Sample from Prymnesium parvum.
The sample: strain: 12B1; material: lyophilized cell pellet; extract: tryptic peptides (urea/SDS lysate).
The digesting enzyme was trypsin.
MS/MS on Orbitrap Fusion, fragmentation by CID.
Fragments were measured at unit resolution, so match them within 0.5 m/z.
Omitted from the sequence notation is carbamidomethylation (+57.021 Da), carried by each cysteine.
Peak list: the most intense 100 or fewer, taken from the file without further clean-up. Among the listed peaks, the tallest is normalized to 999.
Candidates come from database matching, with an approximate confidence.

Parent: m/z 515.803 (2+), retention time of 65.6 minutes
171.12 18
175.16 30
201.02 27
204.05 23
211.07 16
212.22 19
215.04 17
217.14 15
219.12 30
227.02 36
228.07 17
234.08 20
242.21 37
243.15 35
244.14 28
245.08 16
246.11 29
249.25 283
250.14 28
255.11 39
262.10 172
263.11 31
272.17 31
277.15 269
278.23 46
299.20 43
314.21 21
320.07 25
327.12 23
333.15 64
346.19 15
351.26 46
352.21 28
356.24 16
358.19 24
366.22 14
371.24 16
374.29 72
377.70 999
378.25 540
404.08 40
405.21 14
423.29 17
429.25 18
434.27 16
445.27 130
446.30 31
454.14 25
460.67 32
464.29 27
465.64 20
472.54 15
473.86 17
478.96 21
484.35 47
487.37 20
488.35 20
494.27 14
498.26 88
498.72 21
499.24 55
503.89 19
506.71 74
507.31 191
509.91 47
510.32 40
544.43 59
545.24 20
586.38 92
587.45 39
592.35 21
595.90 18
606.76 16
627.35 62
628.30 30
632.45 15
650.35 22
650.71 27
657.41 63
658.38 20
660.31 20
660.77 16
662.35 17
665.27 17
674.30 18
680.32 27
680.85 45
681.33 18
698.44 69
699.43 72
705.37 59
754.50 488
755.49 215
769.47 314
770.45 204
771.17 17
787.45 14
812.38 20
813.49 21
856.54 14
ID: YLPLVAQAR
Confidence: 99%
PTMs: none
Chemical formula: C48H79N13O12
Calculated monoisotopic mass: 1029.5971 Da
Matched intensity: 41%
Backbone bonds with an ion: 5 of 8
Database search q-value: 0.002
From protein: Uncharacterized protein (AB1Y20_014625, A0AB34IDE1)
Location: 385-393
Species: Prymnesium parvum
Measured neutral mass: 1029.591 Da
Identified fragments:
y1 +R	175.16
y2 +A	246.11
y4 +AQ	445.27
y5 +V	544.43
y7 +PL	754.50
y7(2+)	377.70
b2 +YL	277.15
b5 +PLV	586.38
a2	249.25
y4 M+1	446.30
y5 M+1	545.24
b5 M+1	587.45
y7 M+1	755.49